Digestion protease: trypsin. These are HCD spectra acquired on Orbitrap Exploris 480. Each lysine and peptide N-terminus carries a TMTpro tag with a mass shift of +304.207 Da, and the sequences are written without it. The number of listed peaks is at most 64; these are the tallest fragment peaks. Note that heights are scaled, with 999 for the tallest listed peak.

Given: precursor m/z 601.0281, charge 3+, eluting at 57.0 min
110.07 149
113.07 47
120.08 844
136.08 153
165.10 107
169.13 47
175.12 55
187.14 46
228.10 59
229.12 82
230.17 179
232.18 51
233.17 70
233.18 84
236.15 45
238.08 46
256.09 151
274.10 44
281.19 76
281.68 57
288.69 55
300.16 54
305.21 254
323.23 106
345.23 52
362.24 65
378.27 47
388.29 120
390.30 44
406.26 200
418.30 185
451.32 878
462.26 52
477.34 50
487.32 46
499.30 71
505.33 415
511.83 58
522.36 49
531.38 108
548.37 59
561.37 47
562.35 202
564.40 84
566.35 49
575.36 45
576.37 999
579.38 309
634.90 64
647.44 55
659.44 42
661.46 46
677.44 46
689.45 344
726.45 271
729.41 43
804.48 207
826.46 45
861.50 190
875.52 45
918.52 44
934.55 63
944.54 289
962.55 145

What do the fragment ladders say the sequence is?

For precursor m/z 601.0281 and charge 3+: neutral mass 1800.062 Da.

y series, read from the C-terminus, starting from water plus a proton (19.018):
y1 451.32: +432.30 = K(+304.21)
y2 579.38: +128.06 = Q
y3 726.45: +147.07 = F
Beyond the last y ion, up to the whole peptide (MH+): 1074.62 = an unassigned stretch

Start at 1.007 (a proton) and follow the b series from the N-terminus:
b1 406.26: +405.25 = T with the terminal +304.21
b2 505.33: +99.07 = V
b3 576.37: +71.04 = A
b4 689.45: +113.08 = L/I
b5 804.48: +115.03 = D
b6 861.50: +57.02 = G
b7 962.55: +101.05 = T

Given the precursor mass, the b ion at 962.55 and the y ion at 726.45 break bonds that are 113.08 apart: L/I

The spectrum matches TVALDGTLFQK, whose calculated mass is 1800.064 Da. The masses do not tell L from I, so that choice is not read from the ladders.

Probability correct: 99%
What each peak is:
* 120.08 = imm. F
* 229.12 = internal LD
* 256.09 = internal DGT-H2O
* 274.10 = internal DGT
* 281.68 = y2-NH3++
* 300.16 = internal ALD
* 305.21 = cleaved tag
* 378.27 = a1+
* 406.26 = b1+
* 451.32 = y1+
* 477.34 = a2+
* 487.32 = b2-H2O+
* 505.33 = b2+
* 548.37 = a3+
* 561.37 = y2-H2O+
* 562.35 = y2-NH3+
* 576.37 = b3+
* 579.38 = y2+
* 661.46 = a4+
* 689.45 = b4+
* 726.45 = y3+
* 804.48 = b5+
* 861.50 = b6+
* 934.55 = a7+
* 944.54 = b7-H2O+
* 962.55 = b7+